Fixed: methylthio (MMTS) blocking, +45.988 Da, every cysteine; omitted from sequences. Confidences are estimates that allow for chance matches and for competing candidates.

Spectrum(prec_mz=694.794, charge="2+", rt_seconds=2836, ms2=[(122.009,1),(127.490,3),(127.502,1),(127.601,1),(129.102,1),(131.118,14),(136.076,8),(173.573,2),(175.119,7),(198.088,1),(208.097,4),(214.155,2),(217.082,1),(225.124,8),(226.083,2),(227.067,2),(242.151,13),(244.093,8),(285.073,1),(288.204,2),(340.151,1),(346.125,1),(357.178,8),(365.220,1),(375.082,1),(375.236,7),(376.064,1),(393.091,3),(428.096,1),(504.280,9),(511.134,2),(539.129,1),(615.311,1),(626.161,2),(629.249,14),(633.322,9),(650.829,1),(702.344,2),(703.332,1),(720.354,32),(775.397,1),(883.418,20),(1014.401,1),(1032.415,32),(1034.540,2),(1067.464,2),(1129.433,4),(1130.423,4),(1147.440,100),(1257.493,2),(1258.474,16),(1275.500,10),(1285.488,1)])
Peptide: IQDCYSEESIR (0.99)
PTMs: only the fixed ones
Formula: C56H89N15O22S2
Monoisotopic mass: 1387.5748 Da
Share of listed intensity explained: 87%
Bond coverage: 10 of 10
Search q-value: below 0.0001
Protein's organism: Mus musculus
Precursor neutral mass: 1387.573 Da
Interpreted peaks:
1147.440,y9
720.354,y6
1032.415,y8
883.418,y7
1258.474,y10-NH3
629.249,y10-H2O^2
242.151,b2
1275.500,y10
504.280,y4
633.322,y5
225.124,b2-NH3
136.076,imm. Y
244.093,int(QD)
357.178,b3
375.236,y3
175.119,y1
1130.423,y9-NH3
1129.433,y9-H2O
393.091,int(QDC)
214.155,a2
702.344,y6-H2O
1257.493,y10-H2O
288.204,y2
428.096,int(DCY)
340.151,b3-NH3
217.082,int(SE)
615.311,y5-H2O
1014.401,y8-H2O
346.125,int(SEE)
703.332,y6-NH3

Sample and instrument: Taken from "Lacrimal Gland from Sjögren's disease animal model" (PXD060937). Organism: Mus musculus. The sample: material: lacrimal gland; strain: BALB/c; health: healthy control; time: 38 weeks of age; extract: urea lysate, S-Trap tryptic digest. The peptides result from digestion with trypsin. Instrument: Orbitrap Fusion ETD (fragmentation by HCD).